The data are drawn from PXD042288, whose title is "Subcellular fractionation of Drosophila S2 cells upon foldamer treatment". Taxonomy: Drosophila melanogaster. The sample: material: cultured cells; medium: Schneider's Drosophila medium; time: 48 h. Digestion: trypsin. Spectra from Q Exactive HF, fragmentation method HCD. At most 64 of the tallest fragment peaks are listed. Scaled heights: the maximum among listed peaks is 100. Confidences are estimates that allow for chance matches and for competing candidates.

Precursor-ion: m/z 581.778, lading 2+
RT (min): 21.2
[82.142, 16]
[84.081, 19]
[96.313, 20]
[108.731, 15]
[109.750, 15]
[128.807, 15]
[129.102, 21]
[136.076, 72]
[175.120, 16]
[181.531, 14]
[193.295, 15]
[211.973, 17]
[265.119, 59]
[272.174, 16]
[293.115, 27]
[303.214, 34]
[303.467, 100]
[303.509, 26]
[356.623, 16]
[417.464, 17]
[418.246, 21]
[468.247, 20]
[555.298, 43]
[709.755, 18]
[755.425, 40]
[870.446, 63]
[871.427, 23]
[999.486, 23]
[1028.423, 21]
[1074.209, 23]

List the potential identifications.
YEDSLHDRK
Assignment confidence: confident, 99%

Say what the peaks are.
| m/z | ion |
|---|---|
| 136.076 | imm(Y) |
| 870.446 | y7 |
| 265.119 | a2 |
| 555.298 | y4 |
| 755.425 | y6 |
| 303.214 | y2 |
| 293.115 | b2 |
| 999.486 | y8 |
| 418.246 | y3 |
| 129.102 | y1-H2O |
| 84.081 | imm(K-NH3) |

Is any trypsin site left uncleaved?
Missed cleavages: 1; C-terminal to R8.

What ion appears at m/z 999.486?
The peak at m/z 999.486 is y8: the last 8 residues (EDSLHDRK), charge 1+.

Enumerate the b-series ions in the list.
b2.